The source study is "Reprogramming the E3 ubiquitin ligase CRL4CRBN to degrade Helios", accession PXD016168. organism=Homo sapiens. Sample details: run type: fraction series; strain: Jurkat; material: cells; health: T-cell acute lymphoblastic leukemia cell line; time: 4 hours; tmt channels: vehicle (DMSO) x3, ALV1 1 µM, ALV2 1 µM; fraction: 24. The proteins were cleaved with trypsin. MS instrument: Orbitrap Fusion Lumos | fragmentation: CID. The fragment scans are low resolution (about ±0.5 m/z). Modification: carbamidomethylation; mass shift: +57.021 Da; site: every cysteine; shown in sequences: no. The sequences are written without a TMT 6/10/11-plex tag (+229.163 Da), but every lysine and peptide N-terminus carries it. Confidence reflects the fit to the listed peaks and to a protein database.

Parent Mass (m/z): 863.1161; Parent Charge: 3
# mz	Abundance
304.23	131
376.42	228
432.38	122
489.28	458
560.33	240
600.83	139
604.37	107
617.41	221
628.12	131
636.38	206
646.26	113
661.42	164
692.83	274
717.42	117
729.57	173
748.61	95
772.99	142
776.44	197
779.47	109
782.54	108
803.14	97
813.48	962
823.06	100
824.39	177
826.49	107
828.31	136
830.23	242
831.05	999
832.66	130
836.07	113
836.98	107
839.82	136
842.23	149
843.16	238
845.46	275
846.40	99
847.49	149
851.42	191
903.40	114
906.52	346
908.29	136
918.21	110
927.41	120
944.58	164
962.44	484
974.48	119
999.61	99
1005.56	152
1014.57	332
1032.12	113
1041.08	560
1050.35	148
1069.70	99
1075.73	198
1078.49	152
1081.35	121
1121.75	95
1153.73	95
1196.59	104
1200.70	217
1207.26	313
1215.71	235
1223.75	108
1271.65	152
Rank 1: TLNVDNSQVALQLWDTAGQER
Assignment confidence: 0.99
Lower-ranked matches: none in contention
PTMs: only the fixed ones | Chemical formula: C108[13C]4H180N31[15N]O38 | Precursor error: +0.9 ppm | Share of listed intensity explained: 43% | Bonds covered: 11 of 20 | Precursor neutral mass: 2586.326 Da | Residues whose order the peaks leave open: T1-N6, S7-V9, L11-L13
Identified fragments:
304.23 y2
432.38 y3
489.28 y4
560.33 y5
661.42 y6
776.44 y7
962.44 y8
851.42 y15++
1200.70 b9
1271.65 b10
636.38 b10++
813.48 b13++
906.52 b14++
1014.57 b16++
1050.35 b17++
1207.26 b20++
1005.56 b16-H2O++
1041.08 b17-H2O++
1069.70 b18-H2O++